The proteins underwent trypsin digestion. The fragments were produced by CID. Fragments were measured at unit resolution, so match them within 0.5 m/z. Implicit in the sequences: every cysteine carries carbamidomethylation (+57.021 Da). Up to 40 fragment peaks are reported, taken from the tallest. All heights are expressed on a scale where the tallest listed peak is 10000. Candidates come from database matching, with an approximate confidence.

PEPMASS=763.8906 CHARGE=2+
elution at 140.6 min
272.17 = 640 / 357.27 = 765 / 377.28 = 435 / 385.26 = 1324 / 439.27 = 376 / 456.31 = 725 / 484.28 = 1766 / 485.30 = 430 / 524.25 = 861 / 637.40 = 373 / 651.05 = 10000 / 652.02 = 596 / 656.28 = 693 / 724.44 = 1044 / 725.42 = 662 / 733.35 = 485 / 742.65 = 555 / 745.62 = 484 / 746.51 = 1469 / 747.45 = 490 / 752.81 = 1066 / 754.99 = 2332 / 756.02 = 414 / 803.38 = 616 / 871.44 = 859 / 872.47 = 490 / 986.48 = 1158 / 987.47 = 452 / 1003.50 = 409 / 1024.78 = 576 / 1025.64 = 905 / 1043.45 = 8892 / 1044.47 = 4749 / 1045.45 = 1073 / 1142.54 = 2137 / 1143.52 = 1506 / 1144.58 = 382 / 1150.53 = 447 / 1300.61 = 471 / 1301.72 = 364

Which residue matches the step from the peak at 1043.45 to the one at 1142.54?
The spacing comes out at 99.09. That corresponds to valine (V), residue mass 99.07.

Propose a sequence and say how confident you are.
VGDLVGDFSLFTEK [99%]

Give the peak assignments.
{"b3": 272.17, "a4": 357.27, "y3": 377.28, "b4": 385.26, "a5": 456.31, "b5": 484.28, "b5 isotope": 485.30, "y4": 524.25, "y5": 637.40, "b7": 656.28, "y6": 724.44, "p-H2O++": 754.99, "b8": 803.38, "y7": 871.44, "y8": 986.48, "y8 isotope": 987.47, "b10": 1003.50, "y9": 1043.45, "y9 isotope": 1044.47, "y10": 1142.54, "y10 isotope": 1143.52, "b11": 1150.53}

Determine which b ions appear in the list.
b3, b4, b5, b7, b8, b10 and b11.

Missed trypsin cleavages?
Zero.

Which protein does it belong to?
Adenylosuccinate synthetase (CGI_10020477, K1R984), residues 168 to 181 (shared; other genes: 1).